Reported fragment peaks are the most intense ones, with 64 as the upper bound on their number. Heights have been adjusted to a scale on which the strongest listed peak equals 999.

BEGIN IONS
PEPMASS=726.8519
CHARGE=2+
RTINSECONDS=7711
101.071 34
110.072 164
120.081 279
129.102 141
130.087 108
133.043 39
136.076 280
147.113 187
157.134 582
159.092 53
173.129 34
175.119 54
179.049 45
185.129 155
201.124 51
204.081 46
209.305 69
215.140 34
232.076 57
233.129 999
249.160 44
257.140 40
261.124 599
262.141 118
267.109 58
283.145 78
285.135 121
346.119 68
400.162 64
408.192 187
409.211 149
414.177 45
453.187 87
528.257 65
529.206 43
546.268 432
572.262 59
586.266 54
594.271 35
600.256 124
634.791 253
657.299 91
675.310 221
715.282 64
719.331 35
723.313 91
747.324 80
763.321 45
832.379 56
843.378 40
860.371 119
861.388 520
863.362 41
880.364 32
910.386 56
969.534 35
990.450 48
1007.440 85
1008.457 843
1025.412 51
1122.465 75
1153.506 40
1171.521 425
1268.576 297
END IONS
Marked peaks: y1 147.11, y2 262.14, y3 409.21, y4 546.27, y5 675.31, y6 861.39, y7 1008.46, y8 1171.52, y8^2 586.27, y9 1268.58, y9^2 634.79, b2 185.13, y1-H2O 129.10, y1-NH3 130.09, y4-H2O 528.26, y5-H2O 657.30, y6-H2O 843.38, y7-H2O 990.45, y8-H2O 1153.51, a2 157.13, internal-PY-CO 233.13, internal-HF-CO 257.14, internal-PY 261.12, internal-EH 267.11, internal-HF 285.14, internal-HFD 400.16, internal-PYF 408.19, internal-EHF 414.18, internal-WEH 453.19, internal-EHFD 529.21, internal-PYFW 594.27, internal-FWEH 600.26, internal-PYFWE 723.31, internal-PYFWEH 860.37, imm H 110.07, imm F 120.08, imm Y 136.08, imm W 159.09
Match: ALPYFWEHFDK
Match confidence: very strong
Chemical formula: C73H93N15O17; Theoretical neutral mass: 1451.6874 Da; Precursor mass error: +1.3 ppm; Explained intensity: 86%; Backbone bonds with an ion: 9 of 10; Protein match: Elongation factor 1-gamma (EEF1G, P26641); Observed mass: 1451.689 Da; Residues the ladder does not order: A1-L2

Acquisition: The biological material was derived from Homo sapiens. The sample: material: stimulated saliva; extract: LysC and trypsin digest; method: nano-LC C18 reversed phase, Q Exactive HF, top12 DDA HCD. Fragmentation technique: HCD.